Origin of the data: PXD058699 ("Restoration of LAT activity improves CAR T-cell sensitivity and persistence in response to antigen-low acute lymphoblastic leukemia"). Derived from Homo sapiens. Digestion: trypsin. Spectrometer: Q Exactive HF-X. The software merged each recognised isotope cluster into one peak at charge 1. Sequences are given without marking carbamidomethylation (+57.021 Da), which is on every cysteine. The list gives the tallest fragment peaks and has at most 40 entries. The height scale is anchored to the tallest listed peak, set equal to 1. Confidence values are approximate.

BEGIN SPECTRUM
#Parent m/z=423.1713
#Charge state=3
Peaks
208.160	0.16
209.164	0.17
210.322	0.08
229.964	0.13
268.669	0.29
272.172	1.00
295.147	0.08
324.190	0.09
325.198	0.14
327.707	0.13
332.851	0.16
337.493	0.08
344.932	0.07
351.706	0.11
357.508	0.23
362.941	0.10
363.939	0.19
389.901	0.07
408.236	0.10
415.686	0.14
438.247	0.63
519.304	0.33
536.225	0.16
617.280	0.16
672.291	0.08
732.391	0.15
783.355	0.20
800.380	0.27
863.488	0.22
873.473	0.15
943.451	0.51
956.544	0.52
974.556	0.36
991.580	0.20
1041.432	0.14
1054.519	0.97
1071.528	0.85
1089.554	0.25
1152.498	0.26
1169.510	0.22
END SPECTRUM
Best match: no peptide assigned
Neutral mass: 1266.492 Da